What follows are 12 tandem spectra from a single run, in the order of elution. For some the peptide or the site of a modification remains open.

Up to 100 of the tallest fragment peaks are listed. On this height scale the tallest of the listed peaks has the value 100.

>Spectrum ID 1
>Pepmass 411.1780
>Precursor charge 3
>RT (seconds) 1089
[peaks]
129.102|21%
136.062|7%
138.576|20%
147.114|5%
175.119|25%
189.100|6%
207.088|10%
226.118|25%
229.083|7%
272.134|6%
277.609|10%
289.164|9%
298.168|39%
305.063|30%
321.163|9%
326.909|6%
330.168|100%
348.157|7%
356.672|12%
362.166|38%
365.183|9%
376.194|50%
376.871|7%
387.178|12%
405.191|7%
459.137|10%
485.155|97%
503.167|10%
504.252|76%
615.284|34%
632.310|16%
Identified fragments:
485.16,b4-H2O
504.25,y4
376.19,y3
615.28,y5-NH3
305.06,b2
226.12,internal PQ
175.12,y1
632.31,y5
356.67,y6-NH3++
207.09,b2-H3PO4
503.17,b4
289.16,y2
365.18,y6++
405.19,b4-H3PO4
272.13,y2-NH3
Leading candidate: HS(+79.97)PTPQQSNR (prob. 99%)

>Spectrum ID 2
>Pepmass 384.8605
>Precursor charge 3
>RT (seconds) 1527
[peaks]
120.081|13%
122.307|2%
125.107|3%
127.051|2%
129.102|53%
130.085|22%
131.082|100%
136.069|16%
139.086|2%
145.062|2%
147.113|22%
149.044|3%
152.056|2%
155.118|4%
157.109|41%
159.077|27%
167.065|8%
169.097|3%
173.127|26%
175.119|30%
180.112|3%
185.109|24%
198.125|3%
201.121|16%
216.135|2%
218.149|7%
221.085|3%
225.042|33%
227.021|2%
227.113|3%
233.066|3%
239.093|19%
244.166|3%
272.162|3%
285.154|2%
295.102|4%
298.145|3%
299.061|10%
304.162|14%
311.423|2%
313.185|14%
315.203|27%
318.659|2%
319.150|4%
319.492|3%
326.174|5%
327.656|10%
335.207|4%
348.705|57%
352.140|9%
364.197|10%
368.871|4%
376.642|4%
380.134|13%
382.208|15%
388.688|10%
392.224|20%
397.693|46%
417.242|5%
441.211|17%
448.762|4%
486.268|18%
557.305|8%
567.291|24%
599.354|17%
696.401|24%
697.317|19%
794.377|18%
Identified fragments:
131.08,a2
348.71,y7-H3PO4++
129.10,y1-H2O
397.69,y7++
159.08,b2
315.20,y3
696.40,y7-H3PO4
147.11,y1
130.09,y1-NH3
392.22,y8-H3PO4++
794.38,y7
599.35,y6-H3PO4
441.21,y8++
201.12,y2-NH3
313.19,internal PSK
388.69,y7-H2O++
218.15,y2
448.76,y9-H3PO4++
169.10,internal PA
198.13,internal SK-H2O
244.17,a3
272.16,b3
216.14,internal SK
Leading candidate: SALSPSKS(+79.97)PAK (prob. 65%); else SALSPS(+79.97)KSPAK (prob. 30%)
Positional isomers that this scan does not fully resolve.

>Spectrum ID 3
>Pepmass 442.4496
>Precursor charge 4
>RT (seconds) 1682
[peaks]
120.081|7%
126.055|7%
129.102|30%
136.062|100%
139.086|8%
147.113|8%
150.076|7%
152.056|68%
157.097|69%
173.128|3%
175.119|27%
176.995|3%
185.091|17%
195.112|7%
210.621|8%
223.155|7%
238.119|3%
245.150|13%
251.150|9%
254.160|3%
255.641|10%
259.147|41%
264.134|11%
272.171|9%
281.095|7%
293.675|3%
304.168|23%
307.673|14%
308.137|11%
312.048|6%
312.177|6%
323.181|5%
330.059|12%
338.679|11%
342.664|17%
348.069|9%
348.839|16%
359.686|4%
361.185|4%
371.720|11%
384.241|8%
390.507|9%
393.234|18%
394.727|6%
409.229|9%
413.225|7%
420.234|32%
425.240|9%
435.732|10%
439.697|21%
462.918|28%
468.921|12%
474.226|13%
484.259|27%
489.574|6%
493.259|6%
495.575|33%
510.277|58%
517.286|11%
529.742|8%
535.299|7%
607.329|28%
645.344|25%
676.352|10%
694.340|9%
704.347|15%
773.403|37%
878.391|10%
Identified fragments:
157.10,a2
510.28,y4
259.15,b5-H2O++
773.40,y7-H3PO4
607.33,y5
484.26,y9-H3PO4++
175.12,y1
304.17,y5++
439.70,b8-H2O++
185.09,b2
517.29,b5-H2O
338.68,y6-H3PO4++
264.13,b3-H2O
878.39,b8-H2O
435.73,y8-H3PO4++
255.64,y4++
676.35,y6-H3PO4
694.34,y12-H3PO4++
535.30,b5
413.23,y3
195.11,internal PP
312.18,y2
361.19,b4-H2O
254.16,internal PR
Leading candidate: SPPPRS(+79.97)PPPS(+79.97)PPTHR (prob. 95%); else S(+79.97)PPPRSPPPS(+79.97)PPTHR (prob. 5%)
Positional isomers that this scan does not fully resolve.

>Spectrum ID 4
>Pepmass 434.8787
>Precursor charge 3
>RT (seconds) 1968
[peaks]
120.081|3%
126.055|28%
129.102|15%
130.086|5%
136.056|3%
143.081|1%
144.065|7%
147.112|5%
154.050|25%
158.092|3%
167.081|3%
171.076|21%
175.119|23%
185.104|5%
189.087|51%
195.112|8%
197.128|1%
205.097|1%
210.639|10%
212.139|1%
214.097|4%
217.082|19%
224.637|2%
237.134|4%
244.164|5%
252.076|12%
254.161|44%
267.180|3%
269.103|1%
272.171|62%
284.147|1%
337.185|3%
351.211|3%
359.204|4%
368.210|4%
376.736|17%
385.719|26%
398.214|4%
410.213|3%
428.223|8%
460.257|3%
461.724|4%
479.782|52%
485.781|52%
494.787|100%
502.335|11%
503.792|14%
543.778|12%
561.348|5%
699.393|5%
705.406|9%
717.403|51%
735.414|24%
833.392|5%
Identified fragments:
494.79,y9-H3PO4++
272.17,y2
189.09,a2
254.16,y2-H2O
735.41,y7-H3PO4
175.12,y1
217.08,b2
543.78,y9++
428.22,y4-H3PO4
833.39,y7
561.35,internal PRPPI
359.20,y3
368.21,y7-H3PO4++
158.09,y1-NH3
351.21,internal PRP
284.15,b5++
Leading candidate: SEPRPPIS(+79.97)SPR (prob. 90%); else SEPRPPISS(+79.97)PR (prob. 10%)
Positional isomers that this scan does not fully resolve.

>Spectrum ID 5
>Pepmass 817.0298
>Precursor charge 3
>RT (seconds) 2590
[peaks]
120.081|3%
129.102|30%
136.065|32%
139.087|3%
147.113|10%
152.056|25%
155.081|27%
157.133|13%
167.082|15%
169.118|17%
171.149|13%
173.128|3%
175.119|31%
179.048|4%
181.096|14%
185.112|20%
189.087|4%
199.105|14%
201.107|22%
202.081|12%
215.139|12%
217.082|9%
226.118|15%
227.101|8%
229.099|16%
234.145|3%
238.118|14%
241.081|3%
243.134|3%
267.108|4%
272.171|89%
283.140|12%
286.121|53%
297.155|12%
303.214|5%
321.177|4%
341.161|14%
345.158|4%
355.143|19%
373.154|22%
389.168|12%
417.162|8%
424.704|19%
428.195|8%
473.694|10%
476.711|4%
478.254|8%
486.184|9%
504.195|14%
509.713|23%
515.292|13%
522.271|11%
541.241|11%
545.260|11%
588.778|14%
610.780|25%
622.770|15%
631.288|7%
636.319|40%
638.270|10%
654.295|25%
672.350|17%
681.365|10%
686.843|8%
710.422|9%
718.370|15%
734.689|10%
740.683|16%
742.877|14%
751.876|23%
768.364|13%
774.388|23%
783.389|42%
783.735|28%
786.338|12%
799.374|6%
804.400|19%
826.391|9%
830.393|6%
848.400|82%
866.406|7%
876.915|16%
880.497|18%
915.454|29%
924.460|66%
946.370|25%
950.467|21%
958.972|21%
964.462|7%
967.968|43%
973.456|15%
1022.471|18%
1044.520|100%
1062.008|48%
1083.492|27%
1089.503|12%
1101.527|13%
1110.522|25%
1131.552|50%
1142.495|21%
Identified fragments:
1044.52,y10-H3PO4
272.17,y2
848.40,y8-H3PO4
924.46,y18-H3PO4++
286.12,b3
1131.55,y11-H3PO4
1062.01,y21-H3PO4++
967.97,y19-H3PO4++
783.39,y15-H3PO4++
636.32,y6-H3PO4
175.12,y1
155.08,internal PG
1083.49,b11
654.30,b13++
946.37,y8
1110.52,y22-H3PO4++
610.78,b12++
373.15,internal PGMS
201.11,a2
1142.50,y10
424.70,y8-H3PO4++
229.10,b2
973.46,y18++
504.20,b5
283.14,internal PAN
389.17,a4
541.24,internal PGMSPA
473.69,y8++
486.18,b5-H2O
478.25,y4-H3PO4
417.16,b4
Leading candidate: MPGMSPANPSLHSPVPDASHS(+79.97)PR (prob. 90%); else MPGMSPANPSLHSPVPDAS(+79.97)HSPR (prob. 5%)
Positional isomers that this scan does not fully resolve.

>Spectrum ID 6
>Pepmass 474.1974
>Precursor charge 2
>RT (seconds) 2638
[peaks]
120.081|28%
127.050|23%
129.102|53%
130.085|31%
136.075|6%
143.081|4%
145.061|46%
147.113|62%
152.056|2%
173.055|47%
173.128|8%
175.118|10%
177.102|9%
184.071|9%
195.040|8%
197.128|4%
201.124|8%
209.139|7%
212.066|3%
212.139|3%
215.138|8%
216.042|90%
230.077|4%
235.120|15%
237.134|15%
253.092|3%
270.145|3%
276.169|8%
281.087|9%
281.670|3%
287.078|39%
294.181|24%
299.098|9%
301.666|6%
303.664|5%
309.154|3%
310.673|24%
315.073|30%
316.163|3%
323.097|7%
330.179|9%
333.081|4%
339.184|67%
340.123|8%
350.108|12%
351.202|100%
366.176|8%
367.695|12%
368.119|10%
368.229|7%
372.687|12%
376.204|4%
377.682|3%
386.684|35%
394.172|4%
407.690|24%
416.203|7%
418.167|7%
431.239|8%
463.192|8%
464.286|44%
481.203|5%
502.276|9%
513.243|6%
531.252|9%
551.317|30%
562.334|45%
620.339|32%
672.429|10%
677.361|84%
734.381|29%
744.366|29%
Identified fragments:
351.20,y3
677.36,y7-H3PO4
339.18,y7-H3PO4++
147.11,y1
129.10,y1-H2O
173.06,b2
145.06,a2
464.29,y4
620.34,y6-H3PO4
130.09,y1-NH3
551.32,y5
734.38,y8-H3PO4
120.08,imm F
294.18,y2
310.67,y6-H3PO4++
350.11,internal S(+79.97)SL-H2O
367.70,y8-H3PO4++
368.12,internal S(+79.97)SL
299.10,b4-H3PO4
276.17,y2-H2O
201.12,internal SL
173.13,internal SL-CO
230.08,b3
212.07,b3-H2O
Leading candidate: DGGS(+79.97)SLGFK (prob. 98%)

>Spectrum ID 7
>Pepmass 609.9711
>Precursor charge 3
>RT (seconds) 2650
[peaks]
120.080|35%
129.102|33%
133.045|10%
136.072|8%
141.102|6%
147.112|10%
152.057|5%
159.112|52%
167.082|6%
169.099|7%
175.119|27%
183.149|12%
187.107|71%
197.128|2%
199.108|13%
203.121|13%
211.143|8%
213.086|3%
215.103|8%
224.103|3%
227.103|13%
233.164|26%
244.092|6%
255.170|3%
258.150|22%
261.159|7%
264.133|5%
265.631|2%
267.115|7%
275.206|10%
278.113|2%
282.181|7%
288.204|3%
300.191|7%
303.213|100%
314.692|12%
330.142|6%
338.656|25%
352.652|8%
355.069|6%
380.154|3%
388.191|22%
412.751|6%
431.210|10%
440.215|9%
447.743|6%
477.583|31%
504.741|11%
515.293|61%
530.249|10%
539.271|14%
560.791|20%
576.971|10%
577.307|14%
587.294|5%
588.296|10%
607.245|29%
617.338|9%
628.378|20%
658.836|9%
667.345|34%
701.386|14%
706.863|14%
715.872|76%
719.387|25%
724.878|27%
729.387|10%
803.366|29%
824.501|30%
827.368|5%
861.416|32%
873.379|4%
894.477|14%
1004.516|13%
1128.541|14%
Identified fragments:
303.21,y2
715.87,y14-H3PO4++
187.11,b2
515.29,y4
159.11,a2
667.35,y13-H3PO4++
824.50,y7
175.12,y1
258.15,y4++
628.38,y5
577.31,precursor-H3PO4+++
314.69,y5++
183.15,internal LP-CO
211.14,internal LP
169.10,b2-H2O
282.18,b3-H2O
300.19,b3
412.75,y7++
213.09,internal PD
197.13,internal PV
Leading candidate: SVLPPDGNGS(+79.97)PVLPDKR (prob. 99%)

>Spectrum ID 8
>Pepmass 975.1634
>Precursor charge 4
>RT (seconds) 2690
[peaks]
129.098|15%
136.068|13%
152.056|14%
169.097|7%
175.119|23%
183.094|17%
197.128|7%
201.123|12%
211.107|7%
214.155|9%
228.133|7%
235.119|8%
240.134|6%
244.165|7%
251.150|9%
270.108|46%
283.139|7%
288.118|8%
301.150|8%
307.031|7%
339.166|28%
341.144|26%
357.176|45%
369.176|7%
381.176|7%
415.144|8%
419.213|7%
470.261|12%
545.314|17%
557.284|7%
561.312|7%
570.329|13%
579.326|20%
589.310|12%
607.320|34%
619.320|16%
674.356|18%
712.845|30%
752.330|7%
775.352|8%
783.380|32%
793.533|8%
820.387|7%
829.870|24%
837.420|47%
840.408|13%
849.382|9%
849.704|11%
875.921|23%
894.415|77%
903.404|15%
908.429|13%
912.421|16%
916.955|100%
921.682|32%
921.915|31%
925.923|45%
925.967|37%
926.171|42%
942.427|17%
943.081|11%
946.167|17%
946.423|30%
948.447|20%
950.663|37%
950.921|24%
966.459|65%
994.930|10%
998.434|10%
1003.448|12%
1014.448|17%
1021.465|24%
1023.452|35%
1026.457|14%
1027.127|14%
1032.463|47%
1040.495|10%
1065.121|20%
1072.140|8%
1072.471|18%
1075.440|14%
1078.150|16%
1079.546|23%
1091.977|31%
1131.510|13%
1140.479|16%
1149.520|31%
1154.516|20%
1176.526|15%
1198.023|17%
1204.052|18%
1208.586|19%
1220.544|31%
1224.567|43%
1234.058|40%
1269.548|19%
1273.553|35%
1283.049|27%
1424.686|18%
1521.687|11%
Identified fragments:
966.46,y7
1032.46,y17-H3PO4++
837.42,y6
357.18,b3
950.66,precursor-H3PO4++++
607.32,b5
1149.52,b10
339.17,b3-H2O
1021.47,b9
829.87,y13-H3PO4++
950.92,precursor-H3PO4++++ isotope
1079.55,y8
175.12,y1
948.45,y7-H2O
579.33,a5
1208.59,y9
674.36,y5
545.31,y4
903.40,y14-H3PO4++
1075.44,b27+++
1131.51,b10-H2O
201.12,a2
470.26,b4
589.31,b5-H2O
1003.45,b9-H2O
1521.69,y12-H3PO4
415.14,internal PDSD
820.39,y6-NH3
211.11,b2-H2O
419.21,y6++
Leading candidate: EVQIHPDSDQIS(+79.97)GLHGNSFHS(+79.97)EDEIEYENQKR (prob. 90%); else EVQIHPDSDQISGLHGNS(+79.97)FHS(+79.97)EDEIEYENQKR (prob. 10%)
Positional isomers that this scan does not fully resolve.

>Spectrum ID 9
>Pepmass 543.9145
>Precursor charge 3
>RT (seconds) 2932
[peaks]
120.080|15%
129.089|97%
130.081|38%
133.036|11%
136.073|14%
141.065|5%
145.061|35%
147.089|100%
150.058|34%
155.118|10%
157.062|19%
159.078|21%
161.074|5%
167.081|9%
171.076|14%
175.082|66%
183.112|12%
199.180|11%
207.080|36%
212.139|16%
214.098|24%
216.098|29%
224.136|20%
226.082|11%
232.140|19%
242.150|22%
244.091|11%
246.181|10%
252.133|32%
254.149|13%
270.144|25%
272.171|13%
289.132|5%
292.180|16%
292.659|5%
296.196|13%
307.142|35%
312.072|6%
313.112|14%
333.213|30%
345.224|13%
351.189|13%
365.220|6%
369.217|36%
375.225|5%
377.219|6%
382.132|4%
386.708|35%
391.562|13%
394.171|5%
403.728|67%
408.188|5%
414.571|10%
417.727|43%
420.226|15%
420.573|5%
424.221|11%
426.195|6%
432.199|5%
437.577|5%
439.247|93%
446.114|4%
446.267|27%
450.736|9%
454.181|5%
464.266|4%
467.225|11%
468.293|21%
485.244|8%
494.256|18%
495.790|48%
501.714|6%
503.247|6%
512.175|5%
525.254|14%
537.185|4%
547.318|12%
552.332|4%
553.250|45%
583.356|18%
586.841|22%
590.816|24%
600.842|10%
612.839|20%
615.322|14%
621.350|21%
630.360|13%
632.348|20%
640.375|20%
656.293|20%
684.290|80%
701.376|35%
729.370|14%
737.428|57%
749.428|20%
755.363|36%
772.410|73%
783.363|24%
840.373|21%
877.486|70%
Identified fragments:
439.25,y9-H3PO4++
877.49,y9-H3PO4
403.73,y8-H3PO4++
737.43,y7
495.79,y10-H3PO4++
369.22,y7++
333.21,y3
640.38,y6
157.06,b2-H3PO4
583.36,y5
292.18,y5++
244.09,b3-H3PO4
246.18,y2
552.33,y11-H3PO4++
Leading candidate: SS(+79.97)SSLLAS(+79.97)PGHISVK (prob. 45%); else S(+79.97)SSSLLAS(+79.97)PGHISVK (prob. 35%); else SSS(+79.97)SLLAS(+79.97)PGHISVK (prob. 5%); else SSSS(+79.97)LLAS(+79.97)PGHISVK (prob. 5%)
Positional isomers that this scan does not fully resolve.

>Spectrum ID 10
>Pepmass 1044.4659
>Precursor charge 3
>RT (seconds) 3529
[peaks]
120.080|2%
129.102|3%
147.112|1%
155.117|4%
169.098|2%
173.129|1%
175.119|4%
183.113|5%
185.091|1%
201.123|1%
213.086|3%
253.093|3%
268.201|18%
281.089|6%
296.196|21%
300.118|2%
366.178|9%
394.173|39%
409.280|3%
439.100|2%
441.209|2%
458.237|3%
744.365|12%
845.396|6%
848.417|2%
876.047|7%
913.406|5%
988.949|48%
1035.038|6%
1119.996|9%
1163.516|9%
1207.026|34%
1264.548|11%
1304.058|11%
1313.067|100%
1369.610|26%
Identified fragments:
1313.07,y24++
988.95,y18++
394.17,b3
1207.03,y22++
1369.61,y25++
296.20,b3-H3PO4
744.37,y13++
1264.55,y23++
1304.06,y24-H2O++
1163.52,y21++
366.18,a3
1120.00,y20++
845.40,y15++
281.09,b2
913.41,y25+++
183.11,b2-H3PO4
175.12,y1
213.09,internal PD
253.09,a2
458.24,y4
409.28,b4-H3PO4
848.42,y7
120.08,imm F
441.21,y4-NH3
300.12,internal PDS
185.09,internal PD-CO
Leading candidate: S(+79.97)LILPDSSFDGTESDRPEGAEYINPGER (prob. 90%)

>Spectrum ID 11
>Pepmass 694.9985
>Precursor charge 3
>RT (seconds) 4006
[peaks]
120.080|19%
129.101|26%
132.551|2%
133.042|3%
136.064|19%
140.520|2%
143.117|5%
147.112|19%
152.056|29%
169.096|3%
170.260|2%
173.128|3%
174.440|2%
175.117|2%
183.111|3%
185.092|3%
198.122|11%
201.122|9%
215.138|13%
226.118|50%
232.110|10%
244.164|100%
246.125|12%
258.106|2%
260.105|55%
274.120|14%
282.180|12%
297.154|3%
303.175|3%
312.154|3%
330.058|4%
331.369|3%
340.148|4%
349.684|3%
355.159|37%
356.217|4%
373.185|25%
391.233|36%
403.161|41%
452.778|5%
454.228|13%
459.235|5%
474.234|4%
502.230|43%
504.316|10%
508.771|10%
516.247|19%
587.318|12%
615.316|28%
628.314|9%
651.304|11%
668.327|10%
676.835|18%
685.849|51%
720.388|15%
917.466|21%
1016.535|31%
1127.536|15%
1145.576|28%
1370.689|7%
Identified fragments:
244.16,y2
260.11,b2
685.85,y12-H3PO4++
226.12,internal PQ
502.23,b4
403.16,internal C(+57.02)LE
355.16,internal PQE
391.23,y3
1016.54,y9-H3PO4
615.32,b5
1145.58,y10-H3PO4
129.10,y1-H2O
373.19,b3
917.47,y8-H3PO4
120.08,imm F
516.25,internal C(+57.02)LEI
147.11,y1
720.39,y6
274.12,internal C(+57.02)L
454.23,internal PQEV
587.32,a5
246.13,internal C(+57.02)L-CO
198.12,internal PQ-CO
232.11,a2
504.32,y4
508.77,y9-H3PO4++
1370.69,y12-H3PO4
459.24,y8-H3PO4++
356.22,internal LEI
474.23,a4
133.04,imm C(cam)
258.11,internal QE
Leading candidate: VC(+57.02)LEIPQEVS(+79.97)QSELFPK (prob. 99%)

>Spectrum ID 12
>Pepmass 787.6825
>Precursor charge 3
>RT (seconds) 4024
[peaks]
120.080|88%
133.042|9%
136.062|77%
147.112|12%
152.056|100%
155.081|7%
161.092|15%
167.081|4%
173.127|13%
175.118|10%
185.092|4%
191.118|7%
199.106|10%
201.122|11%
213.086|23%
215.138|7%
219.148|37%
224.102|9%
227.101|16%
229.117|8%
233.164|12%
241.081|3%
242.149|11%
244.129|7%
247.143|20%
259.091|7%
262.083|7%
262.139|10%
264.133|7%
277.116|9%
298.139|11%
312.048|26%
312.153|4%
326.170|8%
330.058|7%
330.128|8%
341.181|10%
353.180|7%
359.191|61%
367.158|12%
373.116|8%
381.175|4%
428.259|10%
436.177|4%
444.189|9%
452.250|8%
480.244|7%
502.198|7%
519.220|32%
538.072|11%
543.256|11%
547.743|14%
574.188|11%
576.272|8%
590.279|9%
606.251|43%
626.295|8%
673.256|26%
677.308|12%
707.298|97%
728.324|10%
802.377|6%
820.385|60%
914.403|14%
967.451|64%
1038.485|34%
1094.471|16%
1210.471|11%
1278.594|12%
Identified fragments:
707.30,y6
120.08,imm F
967.45,y8
359.19,y3
820.39,y7
606.25,y5
219.15,a2
1038.49,y9
519.22,y4
213.09,internal PD
247.14,b2
147.11,y1
677.31,b6
367.16,internal PGPD
201.12,internal DL-CO
1210.47,b11
262.14,y2
341.18,y3-H2O
133.04,imm C(cam)
277.12,internal FE
229.12,internal DL
326.17,internal PDL
330.13,internal EEA
373.12,internal C(+57.02)PD
502.20,y4-NH3
244.13,y2-H2O
215.14,internal LT
155.08,internal PG
259.09,internal EE
480.24,internal PGPDL
802.38,y7-H2O
185.09,internal PD-CO
241.08,internal EE-H2O
Leading candidate: VFEEATS(+79.97)PGPDLAFLTSC(+57.02)PDK (prob. 95%)

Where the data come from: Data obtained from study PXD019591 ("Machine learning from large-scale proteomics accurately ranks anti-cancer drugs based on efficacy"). Taxon: Homo sapiens. Recorded for this sample: material: cancer cell line. Protease for the digest: trypsin. Mass spectrometer: Q Exactive Plus.